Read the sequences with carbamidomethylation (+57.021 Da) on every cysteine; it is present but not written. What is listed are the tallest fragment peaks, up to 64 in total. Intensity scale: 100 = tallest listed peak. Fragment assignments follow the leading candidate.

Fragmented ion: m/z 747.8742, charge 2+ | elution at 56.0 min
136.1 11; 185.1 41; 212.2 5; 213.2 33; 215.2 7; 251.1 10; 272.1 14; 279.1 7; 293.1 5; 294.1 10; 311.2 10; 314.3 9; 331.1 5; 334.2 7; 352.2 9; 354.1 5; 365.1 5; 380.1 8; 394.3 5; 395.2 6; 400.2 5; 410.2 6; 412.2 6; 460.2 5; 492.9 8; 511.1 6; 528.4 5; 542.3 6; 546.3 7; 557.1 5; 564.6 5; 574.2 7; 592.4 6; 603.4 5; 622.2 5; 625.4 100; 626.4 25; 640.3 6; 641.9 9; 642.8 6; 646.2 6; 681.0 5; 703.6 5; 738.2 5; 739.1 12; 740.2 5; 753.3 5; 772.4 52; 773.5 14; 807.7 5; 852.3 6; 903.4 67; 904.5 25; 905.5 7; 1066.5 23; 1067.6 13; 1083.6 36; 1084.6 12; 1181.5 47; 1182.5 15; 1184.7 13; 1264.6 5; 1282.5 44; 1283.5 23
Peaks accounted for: 136.1 imm Y, 185.1 a2, 213.2 b2, 272.1 y2, 314.3 b3, 400.2 y3, 412.2 b4-NH3, 528.4 y4, 574.2 b5-H2O, 592.4 b5, 625.4 y5, 626.4 y5 isotope, 641.9 y10^2+, 739.1 parent-H2O^2+, 772.4 y6, 773.5 y6 isotope, 903.4 y7, 904.5 y7 isotope, 1066.5 y8, 1067.6 y8 isotope, 1181.5 y9, 1182.5 y9 isotope, 1264.6 y10-H2O, 1282.5 y10, 1283.5 y10 isotope
Best candidate: VLTN[Deamidated]YMFPQQPR 98%
Modifications: deamidation on N4 | Precursor mass error: +0.1 ppm | Intensity explained: 68% | Cleavages seen: 9 of 11 | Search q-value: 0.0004 | Stretches of unproven order: V1-L2, P11-R12

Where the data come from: The sample originates from Homo sapiens. Sample details: strain: HEK293T; material: cells; treatment: biotin; extract: streptavidin pull-down of biotinylated proteins. The protein sample was treated with trypsin for digestion. Instrument: Orbitrap Fusion, HCD. Fragment tolerance: 0.5 m/z.